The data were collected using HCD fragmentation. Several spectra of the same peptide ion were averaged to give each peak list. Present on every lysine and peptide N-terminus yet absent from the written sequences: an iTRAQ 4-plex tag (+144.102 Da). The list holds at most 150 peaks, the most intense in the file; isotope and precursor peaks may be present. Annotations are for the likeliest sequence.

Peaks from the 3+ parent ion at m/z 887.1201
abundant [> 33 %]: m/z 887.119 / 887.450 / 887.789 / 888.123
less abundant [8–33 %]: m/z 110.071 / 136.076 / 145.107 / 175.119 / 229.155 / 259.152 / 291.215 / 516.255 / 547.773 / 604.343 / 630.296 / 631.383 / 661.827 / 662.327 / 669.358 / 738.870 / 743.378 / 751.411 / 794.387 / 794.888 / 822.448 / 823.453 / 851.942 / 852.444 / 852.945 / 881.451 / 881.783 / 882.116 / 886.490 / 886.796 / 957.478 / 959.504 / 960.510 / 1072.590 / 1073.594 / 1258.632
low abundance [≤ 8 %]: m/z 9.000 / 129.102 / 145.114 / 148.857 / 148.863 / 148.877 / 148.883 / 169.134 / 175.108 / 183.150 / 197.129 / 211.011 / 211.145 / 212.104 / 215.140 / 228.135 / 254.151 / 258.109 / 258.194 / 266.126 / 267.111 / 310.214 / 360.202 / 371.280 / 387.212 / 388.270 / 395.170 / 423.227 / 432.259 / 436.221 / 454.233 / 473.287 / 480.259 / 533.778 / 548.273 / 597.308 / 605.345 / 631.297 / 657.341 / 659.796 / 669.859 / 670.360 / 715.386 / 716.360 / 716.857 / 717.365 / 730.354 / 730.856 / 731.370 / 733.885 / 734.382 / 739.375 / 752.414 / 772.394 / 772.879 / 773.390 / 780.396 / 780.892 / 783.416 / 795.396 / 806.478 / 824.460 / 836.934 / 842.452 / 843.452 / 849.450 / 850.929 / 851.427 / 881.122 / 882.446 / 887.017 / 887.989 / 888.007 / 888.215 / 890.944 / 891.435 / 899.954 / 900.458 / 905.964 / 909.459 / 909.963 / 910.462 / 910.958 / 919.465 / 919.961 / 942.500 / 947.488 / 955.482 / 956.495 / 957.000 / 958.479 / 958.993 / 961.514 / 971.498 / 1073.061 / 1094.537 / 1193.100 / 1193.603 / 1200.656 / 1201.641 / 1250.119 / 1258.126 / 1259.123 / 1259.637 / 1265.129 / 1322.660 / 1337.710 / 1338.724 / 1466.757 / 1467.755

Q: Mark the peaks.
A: 175.119 -> y1 +R, 432.259 -> y4 +SGL, 604.343 -> y6 +AT, 751.411 -> y7 +F, 822.448 -> y8 +A, 959.504 -> y9 +H, 480.259 -> y9++, 1072.590 -> y10 +L, 1200.656 -> y11 +Q, 1337.710 -> y12 +H, 669.358 -> y12++, 1466.757 -> y13 +E, 733.885 -> y13++, 783.416 -> y14++ +V, 851.942 -> y15++ +H, 909.459 -> y16++ +D, 958.993 -> y17++ +V, 259.152 -> b1 +N, 387.212 -> b2 +Q, 516.255 -> b3 +E, 630.296 -> b4 +N, 743.378 -> b5 +I, 842.452 -> b6 +V, 957.478 -> b7 +D, 1094.537 -> b8 +H, 547.773 -> b8++, 1193.603 -> b9 +V, 597.308 -> b9++, 1322.660 -> b10 +E, 661.827 -> b10++, 730.354 -> b11++ +H, 794.387 -> b12++ +Q, 850.929 -> b13++ +L, 919.465 -> b14++ +H, 734.382 -> y7-NH3, 715.386 -> a5, 881.122 -> p-H2O+++, 881.451 -> p-NH3+++, 887.119 -> p+++, 228.135 -> NI internal, 258.109 -> QE internal, 266.126 -> HQ internal, 267.111 -> EH internal, 395.170 -> EHQ internal, 110.071 -> imm(H), 145.107 -> cleaved tag, 548.273 -> b8++ 13C, 605.345 -> y6 13C, 631.297 -> b4 13C, 662.327 -> b10++ 13C, 669.859 -> y12++ 13C, 670.360 -> y12++ 13C2, 730.856 -> b11++ 13C, 731.370 -> b11++ 13C2, 752.414 -> y7 13C, 794.888 -> b12++ 13C, 795.396 -> b12++ 13C2, 823.453 -> y8 13C, 824.460 -> y8 13C2, 843.452 -> b6 13C, 851.427 -> b13++ 13C, 852.444 -> y15++ 13C, 852.945 -> y15++ 13C2, 881.783 -> p-NH3+++ 13C, 882.116 -> p-NH3+++ 13C2, 882.446 -> p-NH3+++ 13C3, 887.450 -> p+++ 13C, 887.789 -> p+++ 13C2, 888.123 -> p+++ 13C3, 909.963 -> y16++ 13C, 910.462 -> y16++ 13C2, 910.958 -> y16++ 13C3, 919.961 -> b14++ 13C, 958.479 -> b7 13C, 960.510 -> y9 13C, 961.514 -> y9 13C2, 1073.594 -> y10 13C, 1201.641 -> y11 13C, 1338.724 -> y12 13C, 1467.755 -> y13 13C

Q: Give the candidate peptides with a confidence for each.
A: NQENIVDHVEHQLHAFATSGLR - near certain, 99%

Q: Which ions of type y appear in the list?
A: y1, y4, y6, y7, y8, y9, y10, y11, y12, y13, y14, y15, y16 and y17.